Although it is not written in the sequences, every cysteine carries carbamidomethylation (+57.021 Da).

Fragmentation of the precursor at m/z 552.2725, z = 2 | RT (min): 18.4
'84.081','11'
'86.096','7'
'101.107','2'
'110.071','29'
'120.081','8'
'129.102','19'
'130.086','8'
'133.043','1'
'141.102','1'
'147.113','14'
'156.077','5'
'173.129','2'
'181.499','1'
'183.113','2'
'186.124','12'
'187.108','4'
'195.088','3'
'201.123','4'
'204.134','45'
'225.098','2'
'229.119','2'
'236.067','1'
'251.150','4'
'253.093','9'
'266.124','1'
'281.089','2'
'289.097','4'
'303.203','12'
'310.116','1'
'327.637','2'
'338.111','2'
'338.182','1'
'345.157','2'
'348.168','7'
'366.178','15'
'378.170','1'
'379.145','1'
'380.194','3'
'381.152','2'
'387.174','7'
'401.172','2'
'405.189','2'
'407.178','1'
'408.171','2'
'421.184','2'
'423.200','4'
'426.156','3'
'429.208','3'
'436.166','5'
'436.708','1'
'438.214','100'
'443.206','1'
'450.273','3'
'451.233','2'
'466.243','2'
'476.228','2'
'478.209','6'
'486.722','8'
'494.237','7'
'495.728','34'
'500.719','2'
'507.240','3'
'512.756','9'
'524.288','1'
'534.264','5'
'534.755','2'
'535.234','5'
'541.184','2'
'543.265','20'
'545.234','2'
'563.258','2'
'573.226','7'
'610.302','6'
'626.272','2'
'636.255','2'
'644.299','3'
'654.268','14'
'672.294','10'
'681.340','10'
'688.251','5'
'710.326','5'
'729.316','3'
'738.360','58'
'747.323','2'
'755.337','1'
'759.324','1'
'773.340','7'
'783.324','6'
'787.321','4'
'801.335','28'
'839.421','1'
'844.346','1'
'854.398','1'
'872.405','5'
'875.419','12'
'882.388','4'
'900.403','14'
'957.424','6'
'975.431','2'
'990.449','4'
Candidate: LDHGACFVGK (0.90)
Theoretical neutral mass: 1102.5230 Da | Mass error: +6.8 ppm | Intensity explained: 83% | Cleavages seen: 9 of 9 | Source protein: Dense granule protein GRA12 (GRA12, S8GHD8) | Location: 63-72 | Taxon: Toxoplasma gondii | Residues whose order the peaks leave open: none
Matched peaks: 147.113: y1 | 204.134: y2 | 303.203: y3 | 450.273: y4 | 610.302: y5 | 681.340: y6 | 738.360: y7 | 875.419: y8 | 438.214: y8^2 | 990.449: y9 | 495.728: y9^2 | 229.119: b2 | 366.178: b3 | 423.200: b4 | 494.237: b5 | 654.268: b6 | 327.637: b6^2 | 801.335: b7 | 401.172: b7^2 | 900.403: b8 | 957.424: b9 | 129.102: y1-H2O | 130.086: y1-NH3 | 186.124: y2-H2O | 187.108: y2-NH3 | 486.722: y9-H2O^2 | 348.168: b3-H2O | 405.189: b4-H2O | 476.228: b5-H2O | 636.255: b6-H2O | 783.324: b7-H2O | 882.388: b8-H2O | 201.123: a2 | 338.182: a3 | 466.243: a5 | 626.272: a6 | 773.340: a7 | 872.405: a8 | 543.265: parent-H2O^2 | 195.088: int. HG | 225.098: int. DH-CO | 253.093: int. DH | 266.124: int. HGA | 289.097: int. GAC | 310.116: int. DHG | 379.145: int. ACF | 381.152: int. DHGA | 407.178: int. CFV | 426.156: int. HGAC | 436.166: int. GACF | 478.209: int. ACFV | 84.081: imm. K-NH3 | 86.096: imm. L/I | 101.107: imm. K | 110.071: imm. H | 120.081: imm. F | 133.043: imm. C(cam)

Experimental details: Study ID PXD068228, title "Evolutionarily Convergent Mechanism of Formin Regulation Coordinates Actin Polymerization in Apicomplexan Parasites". The sample is from Toxoplasma gondii ME49. The study asks how formin 1 (FRM1) in Toxoplasma gondii is positioned at the parasite apex and regulated during the switch from intracellular replication to motility. Proteins bound to beads, likely co-purifying with FRM1, were identified by mass spectrometry; this revealed a complex with a protein methyltransferase. Proteins were digested with trypsin. Note that the instrument was Orbitrap Eclipse.